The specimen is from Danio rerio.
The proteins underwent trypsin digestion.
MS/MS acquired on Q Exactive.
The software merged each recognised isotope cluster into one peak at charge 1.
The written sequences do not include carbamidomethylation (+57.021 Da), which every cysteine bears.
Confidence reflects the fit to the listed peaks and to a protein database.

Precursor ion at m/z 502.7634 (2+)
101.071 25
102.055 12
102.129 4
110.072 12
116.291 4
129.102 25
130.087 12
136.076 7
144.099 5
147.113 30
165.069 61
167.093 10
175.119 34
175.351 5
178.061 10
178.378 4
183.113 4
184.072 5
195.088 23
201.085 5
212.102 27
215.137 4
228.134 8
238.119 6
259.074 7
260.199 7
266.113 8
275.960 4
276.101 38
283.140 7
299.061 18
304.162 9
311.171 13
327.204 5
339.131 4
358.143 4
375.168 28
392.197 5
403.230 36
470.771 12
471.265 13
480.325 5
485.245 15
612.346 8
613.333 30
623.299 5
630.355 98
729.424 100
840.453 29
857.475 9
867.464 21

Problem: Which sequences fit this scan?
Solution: M[Oxidation]QVQVVER
Confidence: 0.99
Alternatives: n/a

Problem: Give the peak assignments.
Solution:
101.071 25 Imm-Q
102.055 12 Imm-E
102.129 4 none
110.072 12 none
116.291 4 none
129.102 25 none
130.087 12 none
136.076 7 none
144.099 5 none
147.113 30 none
165.069 61 none
167.093 10 none
175.119 34 y1
175.351 5 none
178.061 10 none
178.378 4 none
183.113 4 none
184.072 5 none
195.088 23 none
201.085 5 none
212.102 27 b2-CH4SO
215.137 4 none
228.134 8 int(QV)
238.119 6 none
259.074 7 b2-NH3
260.199 7 none
266.113 8 none
275.960 4 none
276.101 38 b2
283.140 7 none
299.061 18 none
304.162 9 y2
311.171 13 b3-CH4SO
327.204 5 int(VQV)
339.131 4 none
358.143 4 b3-NH3
375.168 28 b3
392.197 5 none
403.230 36 y3
470.771 12 none
471.265 13 none
480.325 5 none
485.245 15 none
612.346 8 y5-H2O
613.333 30 y5-NH3
623.299 5 none
630.355 98 y5
729.424 100 y6
840.453 29 y7-NH3
857.475 9 y7
867.464 21 none

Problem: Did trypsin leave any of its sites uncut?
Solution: Missed cleavages: none.

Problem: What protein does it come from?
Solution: Flotillin-1b isoform X1 (flot1b, A0AC58HF97), residues 254 to 261.

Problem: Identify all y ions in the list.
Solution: y1, y2, y3, y5, y6 and y7.

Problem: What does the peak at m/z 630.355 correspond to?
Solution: The peak at m/z 630.355 comes from y5, that is, the last 5 residues (QVVER), charge 1+.